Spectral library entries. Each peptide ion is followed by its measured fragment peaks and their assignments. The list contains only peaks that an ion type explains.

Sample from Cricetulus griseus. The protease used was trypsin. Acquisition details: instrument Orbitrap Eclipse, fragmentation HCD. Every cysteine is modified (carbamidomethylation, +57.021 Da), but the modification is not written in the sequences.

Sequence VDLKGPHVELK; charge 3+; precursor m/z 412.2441
129.102  100 <y1-H2O> / 130.086  21 <y1-NH3> / 147.113  36 <y1> / 187.108  16 <a2>
215.103  15 <b2> / 242.187  10 <y2-H2O> / 260.197  30 <y2> / 365.699  9 <b7-NH3++>
390.225  11 <y7++> / 454.273  35 <y8++> / 488.309  13 <y4> / 510.815  21 <y9++>
568.329  30 <y10++> / 722.421  15 <y6> / 761.432  15 <y7-H2O> / 779.443  58 <y7>
907.538  13 <y8>
Match confidence: 99%